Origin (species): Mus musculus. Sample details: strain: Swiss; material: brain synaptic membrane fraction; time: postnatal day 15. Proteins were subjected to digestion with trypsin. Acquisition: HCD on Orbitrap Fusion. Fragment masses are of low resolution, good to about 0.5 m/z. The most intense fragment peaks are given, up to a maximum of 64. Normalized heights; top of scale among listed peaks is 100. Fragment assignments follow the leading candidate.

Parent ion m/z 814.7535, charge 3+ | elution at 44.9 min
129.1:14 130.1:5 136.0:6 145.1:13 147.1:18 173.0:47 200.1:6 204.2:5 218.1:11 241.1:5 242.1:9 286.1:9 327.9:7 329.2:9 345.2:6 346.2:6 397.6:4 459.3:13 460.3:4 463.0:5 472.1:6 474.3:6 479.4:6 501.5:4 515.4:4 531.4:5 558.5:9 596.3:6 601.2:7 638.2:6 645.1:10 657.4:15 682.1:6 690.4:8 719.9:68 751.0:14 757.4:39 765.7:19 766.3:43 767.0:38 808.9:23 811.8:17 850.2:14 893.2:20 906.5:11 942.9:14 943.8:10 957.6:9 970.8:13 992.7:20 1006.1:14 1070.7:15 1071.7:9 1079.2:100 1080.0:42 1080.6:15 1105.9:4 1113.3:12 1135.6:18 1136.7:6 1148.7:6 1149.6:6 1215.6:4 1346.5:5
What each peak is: 129.1 y1-H2O, 136.0 immonium Y, 145.1 a2, 147.1 y1, 173.0 b2, 200.1 y2-H2O, 218.1 y2, 286.1 b3, 329.2 y3-NH3 or y6²⁺, 397.6 y7²⁺, 459.3 y4, 460.3 y4 isotope, 558.5 y5, 657.4 y6, 719.9 y18³⁺, 757.4 y19³⁺, 766.3 b20³⁺, 808.9 parent-H2O³⁺, 893.2 b15²⁺, 942.9 b16²⁺, 957.6 y8, 992.7 b17²⁺, 1079.2 y18²⁺, 1113.3 b19²⁺, 1135.6 y19²⁺, 1148.7 b20²⁺, 1215.6 y10
Candidate: TALPNMDREAKEEYHVVIQAK (confidence 0.99)
PTMs: none; Calculated monoisotopic mass: 2441.2373 Da; Matched intensity: 60%; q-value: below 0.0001; Observed mass: 2441.239 Da; Order not shown by the fragments: T1-A2, P4-K11, I18-Q19